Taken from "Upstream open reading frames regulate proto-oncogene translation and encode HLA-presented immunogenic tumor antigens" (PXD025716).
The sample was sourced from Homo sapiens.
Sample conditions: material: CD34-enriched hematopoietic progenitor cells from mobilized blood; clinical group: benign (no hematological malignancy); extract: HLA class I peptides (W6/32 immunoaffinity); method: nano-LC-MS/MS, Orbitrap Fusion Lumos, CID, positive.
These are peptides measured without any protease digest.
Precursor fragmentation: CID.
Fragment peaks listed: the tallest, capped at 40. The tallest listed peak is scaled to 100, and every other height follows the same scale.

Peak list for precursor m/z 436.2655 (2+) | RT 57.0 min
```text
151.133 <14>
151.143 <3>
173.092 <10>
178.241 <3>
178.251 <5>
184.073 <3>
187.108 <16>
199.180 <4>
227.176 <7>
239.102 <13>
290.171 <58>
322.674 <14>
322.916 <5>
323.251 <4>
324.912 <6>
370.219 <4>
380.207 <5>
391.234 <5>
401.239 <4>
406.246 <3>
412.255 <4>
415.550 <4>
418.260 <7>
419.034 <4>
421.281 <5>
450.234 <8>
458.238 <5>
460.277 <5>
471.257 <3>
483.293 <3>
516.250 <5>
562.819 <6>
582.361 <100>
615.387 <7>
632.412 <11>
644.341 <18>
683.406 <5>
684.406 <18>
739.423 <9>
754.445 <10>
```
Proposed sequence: AVLQAVTAV [98%]
PTMs: none | Chemical formula: C39H70N10O12 | Explained intensity: 47% | Organism: Homo sapiens | Observed mass: 870.516 Da
Matched peaks:
```text
151.133 <14> <?>
151.143 <3> <?>
173.092 <10> <int. TA>
178.241 <3> <?>
178.251 <5> <?>
184.073 <3> <?>
187.108 <16> <?>
199.180 <4> <?>
227.176 <7> <?>
239.102 <13> <?>
290.171 <58> <y3>
322.674 <14> <?>
322.916 <5> <?>
323.251 <4> <?>
324.912 <6> <?>
370.219 <4> <?>
380.207 <5> <?>
391.234 <5> <?>
401.239 <4> <?>
406.246 <3> <?>
412.255 <4> <b4>
415.550 <4> <?>
418.260 <7> <?>
419.034 <4> <?>
421.281 <5> <?>
450.234 <8> <?>
458.238 <5> <?>
460.277 <5> <y5>
471.257 <3> <?>
483.293 <3> <b5>
516.250 <5> <?>
562.819 <6> <?>
582.361 <100> <b6>
615.387 <7> <?>
632.412 <11> <?>
644.341 <18> <?>
683.406 <5> <b7>
684.406 <18> <?>
739.423 <9> <?>
754.445 <10> <b8>
```